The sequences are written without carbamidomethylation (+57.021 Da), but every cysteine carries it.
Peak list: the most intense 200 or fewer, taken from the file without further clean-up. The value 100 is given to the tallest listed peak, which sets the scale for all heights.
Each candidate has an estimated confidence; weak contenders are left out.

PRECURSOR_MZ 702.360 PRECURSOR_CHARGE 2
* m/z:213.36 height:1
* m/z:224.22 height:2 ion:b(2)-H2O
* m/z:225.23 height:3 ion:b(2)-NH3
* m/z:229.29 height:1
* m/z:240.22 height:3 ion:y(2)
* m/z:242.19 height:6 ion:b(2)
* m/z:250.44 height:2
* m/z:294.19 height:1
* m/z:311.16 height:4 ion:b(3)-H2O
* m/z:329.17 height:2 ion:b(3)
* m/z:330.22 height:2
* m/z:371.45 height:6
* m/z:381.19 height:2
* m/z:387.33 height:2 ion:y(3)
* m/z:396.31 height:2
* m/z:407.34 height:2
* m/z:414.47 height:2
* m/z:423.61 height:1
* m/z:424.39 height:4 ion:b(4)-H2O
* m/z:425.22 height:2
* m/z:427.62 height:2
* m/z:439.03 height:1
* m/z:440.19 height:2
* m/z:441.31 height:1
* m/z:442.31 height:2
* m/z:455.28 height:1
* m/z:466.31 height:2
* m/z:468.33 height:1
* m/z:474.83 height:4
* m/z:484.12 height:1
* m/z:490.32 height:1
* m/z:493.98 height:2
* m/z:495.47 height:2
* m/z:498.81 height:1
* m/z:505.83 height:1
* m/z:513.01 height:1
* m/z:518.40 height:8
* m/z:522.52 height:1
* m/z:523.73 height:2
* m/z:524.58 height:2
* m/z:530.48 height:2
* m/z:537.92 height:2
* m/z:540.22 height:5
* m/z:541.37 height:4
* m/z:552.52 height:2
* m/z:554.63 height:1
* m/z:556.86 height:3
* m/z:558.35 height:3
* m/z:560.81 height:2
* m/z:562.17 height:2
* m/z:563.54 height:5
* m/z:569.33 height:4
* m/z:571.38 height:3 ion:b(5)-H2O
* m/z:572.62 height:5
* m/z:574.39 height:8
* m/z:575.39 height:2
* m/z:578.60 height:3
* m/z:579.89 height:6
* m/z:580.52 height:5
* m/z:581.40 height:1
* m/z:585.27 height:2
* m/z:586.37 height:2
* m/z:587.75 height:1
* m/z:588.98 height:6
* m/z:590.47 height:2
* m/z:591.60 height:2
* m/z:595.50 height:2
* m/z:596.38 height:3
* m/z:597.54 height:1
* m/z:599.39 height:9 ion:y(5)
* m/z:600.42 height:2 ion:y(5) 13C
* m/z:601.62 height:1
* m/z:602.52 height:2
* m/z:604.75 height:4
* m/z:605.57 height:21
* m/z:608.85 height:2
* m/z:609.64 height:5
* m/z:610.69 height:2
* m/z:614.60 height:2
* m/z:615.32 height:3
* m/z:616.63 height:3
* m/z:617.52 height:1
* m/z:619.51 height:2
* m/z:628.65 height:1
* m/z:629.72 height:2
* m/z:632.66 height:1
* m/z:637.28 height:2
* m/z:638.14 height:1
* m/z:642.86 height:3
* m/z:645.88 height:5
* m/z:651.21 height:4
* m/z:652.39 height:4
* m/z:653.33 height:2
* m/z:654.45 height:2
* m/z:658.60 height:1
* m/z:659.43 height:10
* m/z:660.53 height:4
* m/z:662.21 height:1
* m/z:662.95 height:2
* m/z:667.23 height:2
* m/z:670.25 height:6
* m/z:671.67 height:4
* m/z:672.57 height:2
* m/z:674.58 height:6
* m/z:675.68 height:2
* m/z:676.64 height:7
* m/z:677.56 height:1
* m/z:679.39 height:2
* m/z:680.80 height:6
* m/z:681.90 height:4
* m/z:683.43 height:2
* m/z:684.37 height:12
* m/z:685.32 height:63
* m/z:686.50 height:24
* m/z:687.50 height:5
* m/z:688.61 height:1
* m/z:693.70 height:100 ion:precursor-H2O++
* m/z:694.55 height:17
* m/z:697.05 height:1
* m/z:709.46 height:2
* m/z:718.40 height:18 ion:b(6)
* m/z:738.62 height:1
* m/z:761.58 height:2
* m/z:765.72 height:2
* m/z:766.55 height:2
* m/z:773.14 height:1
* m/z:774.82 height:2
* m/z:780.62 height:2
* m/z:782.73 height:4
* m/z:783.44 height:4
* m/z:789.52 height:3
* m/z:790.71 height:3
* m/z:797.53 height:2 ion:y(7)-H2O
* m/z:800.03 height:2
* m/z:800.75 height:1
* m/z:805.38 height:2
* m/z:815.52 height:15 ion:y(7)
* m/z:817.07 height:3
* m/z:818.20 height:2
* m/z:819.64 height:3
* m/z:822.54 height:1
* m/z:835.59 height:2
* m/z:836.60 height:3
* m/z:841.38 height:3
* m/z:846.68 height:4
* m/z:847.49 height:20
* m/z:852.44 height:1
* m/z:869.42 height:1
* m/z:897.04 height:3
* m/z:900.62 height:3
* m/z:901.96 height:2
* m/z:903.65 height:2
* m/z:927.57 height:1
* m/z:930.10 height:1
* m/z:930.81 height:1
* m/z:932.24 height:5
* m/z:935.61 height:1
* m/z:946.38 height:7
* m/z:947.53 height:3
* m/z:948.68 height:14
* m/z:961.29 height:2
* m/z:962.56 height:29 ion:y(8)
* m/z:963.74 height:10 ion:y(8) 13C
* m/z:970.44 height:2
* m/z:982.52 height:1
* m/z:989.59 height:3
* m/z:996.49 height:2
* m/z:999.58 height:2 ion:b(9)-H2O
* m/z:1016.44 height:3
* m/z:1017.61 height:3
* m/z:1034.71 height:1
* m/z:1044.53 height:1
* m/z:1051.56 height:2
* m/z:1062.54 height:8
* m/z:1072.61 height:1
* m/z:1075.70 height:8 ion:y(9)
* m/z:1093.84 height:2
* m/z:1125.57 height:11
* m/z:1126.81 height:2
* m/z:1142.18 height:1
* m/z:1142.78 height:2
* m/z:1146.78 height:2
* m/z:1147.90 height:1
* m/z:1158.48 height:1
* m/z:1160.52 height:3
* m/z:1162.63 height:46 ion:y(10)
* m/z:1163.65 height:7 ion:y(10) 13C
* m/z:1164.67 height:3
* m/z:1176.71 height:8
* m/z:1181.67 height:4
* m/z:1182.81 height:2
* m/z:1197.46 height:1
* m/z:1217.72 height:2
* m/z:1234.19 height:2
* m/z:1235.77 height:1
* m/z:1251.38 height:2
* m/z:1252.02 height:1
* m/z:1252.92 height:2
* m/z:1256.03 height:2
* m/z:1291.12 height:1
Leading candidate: LQSLFESPDFSK[Label:13C(6)] [near certain]
Mods: a heavy SILAC label on K12
Elemental formula: C58[13C]6H96N14O21
Calculated mass: 1402.7076 Da
Explained intensity: 31%
Cleavages seen: 8 of 11
Organism: Mus musculus
Measured neutral mass: 1402.705 Da

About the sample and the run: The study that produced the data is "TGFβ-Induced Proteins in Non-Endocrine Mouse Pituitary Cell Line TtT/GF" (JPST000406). The sample was obtained from Mus musculus. Sample details: strain: TtT/GF; material: cultured cells; silac mix: vehicle (light) and SB431542 TGFβ receptor I inhibitor (heavy); fraction: fraction 4. The proteins had been digested by trypsin. The measurements were made on LTQ Orbitrap. Fragment m/z values are accurate only to about 0.5.